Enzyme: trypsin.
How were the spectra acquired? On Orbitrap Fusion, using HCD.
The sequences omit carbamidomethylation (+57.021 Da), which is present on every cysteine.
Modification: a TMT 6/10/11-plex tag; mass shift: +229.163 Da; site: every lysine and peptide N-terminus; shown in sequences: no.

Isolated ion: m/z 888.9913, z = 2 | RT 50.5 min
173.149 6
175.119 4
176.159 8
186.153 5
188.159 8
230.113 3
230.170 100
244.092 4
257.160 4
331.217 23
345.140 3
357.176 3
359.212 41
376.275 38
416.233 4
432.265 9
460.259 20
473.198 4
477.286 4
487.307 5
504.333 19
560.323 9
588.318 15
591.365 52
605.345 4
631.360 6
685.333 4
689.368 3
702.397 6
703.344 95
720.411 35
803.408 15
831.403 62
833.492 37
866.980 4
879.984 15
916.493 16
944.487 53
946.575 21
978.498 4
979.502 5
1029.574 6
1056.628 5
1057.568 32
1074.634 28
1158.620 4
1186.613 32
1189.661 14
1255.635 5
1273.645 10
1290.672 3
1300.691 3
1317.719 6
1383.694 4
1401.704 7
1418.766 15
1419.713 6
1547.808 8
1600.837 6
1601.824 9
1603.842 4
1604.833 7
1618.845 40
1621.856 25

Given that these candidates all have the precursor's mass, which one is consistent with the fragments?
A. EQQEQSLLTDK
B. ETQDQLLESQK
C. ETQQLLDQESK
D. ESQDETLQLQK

B

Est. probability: 99%
Peak assignments:
230.113 int(TQ)
230.170 tag ion
244.092 int(QD)
331.217 a1
345.140 int(TQD)
357.176 int(DQL)
359.212 b1
376.275 y1
432.265 a2
460.259 b2
473.198 int(TQDQ)
487.307 y2-NH3
504.333 y2
560.323 a3
588.318 b3
591.365 y3
685.333 b4-H2O
702.397 y4-H2O
703.344 b4
720.411 y4
803.408 a5
831.403 b5
833.492 y5
879.984 precursor-H2O++
916.493 a6
944.487 b6
946.575 y6
1029.574 a7
1056.628 y7-H2O
1057.568 b7
1074.634 y7
1158.620 a8
1186.613 b8
1189.661 y8
1255.635 b9-H2O
1273.645 b9
1300.691 y9-NH3
1317.719 y9
1383.694 b10-H2O
1401.704 b10
1418.766 y10